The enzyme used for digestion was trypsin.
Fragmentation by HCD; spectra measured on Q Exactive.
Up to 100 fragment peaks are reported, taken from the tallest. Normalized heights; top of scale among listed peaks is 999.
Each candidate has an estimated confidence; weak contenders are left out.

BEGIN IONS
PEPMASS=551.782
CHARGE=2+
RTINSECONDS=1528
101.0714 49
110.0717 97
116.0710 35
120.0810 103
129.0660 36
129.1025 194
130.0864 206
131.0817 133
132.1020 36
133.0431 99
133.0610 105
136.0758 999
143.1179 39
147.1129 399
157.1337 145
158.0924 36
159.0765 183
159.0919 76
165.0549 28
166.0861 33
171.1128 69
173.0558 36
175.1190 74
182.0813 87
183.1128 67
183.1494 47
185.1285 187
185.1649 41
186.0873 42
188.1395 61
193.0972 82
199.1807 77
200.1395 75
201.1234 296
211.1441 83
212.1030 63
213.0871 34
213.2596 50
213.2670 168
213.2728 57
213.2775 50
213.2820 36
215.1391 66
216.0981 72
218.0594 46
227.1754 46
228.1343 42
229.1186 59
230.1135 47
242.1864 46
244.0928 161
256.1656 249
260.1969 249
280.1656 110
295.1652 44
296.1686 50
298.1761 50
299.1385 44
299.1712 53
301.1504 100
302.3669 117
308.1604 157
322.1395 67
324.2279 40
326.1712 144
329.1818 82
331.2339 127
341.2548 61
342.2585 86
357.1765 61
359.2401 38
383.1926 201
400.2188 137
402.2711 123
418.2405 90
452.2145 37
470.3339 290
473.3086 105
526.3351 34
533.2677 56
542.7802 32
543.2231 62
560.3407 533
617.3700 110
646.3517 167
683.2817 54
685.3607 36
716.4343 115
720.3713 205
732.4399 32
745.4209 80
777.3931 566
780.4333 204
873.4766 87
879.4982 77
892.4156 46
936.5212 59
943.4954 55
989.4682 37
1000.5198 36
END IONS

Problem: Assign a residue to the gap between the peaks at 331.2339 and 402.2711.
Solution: A difference of 71.0372 is observed; it matches alanine (A), residue mass 71.0371.

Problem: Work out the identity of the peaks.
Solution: 147.1129 = y1, 260.1969 = y2, 331.2339 = y3, 402.2711 = y4, 473.3086 = y5, 560.3407 = y6, 720.3713 = y7, 777.3931 = y8, 213.0871 = b2, 326.1712 = b3, 383.1926 = b4, 543.2231 = b5, 129.1025 = y1-H2O, 130.0864 = y1-NH3, 242.1864 = y2-H2O, 308.1604 = b3-H2O, 683.2817 = b7-H2O, 298.1761 = a3, 542.7802 = p-H2O++, 212.1030 = internal-SAA-H2O, 230.1135 = internal-SAA, 256.1656 = internal-AAL, 301.1504 = internal-SAAA, 101.0714 = immonium Q, 133.0431 = immonium C(cam)

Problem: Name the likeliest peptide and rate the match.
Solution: {"[Gln->pyro-Glu]-QTLGC[Carbamidomethyl]SAAALK": 0.99}

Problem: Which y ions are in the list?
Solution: y1, y2, y3, y4, y5, y6, y7 and y8.

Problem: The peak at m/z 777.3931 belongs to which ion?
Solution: It is y8 at m/z 777.3931: the last 8 residues (GCSAAALK), charge 1+.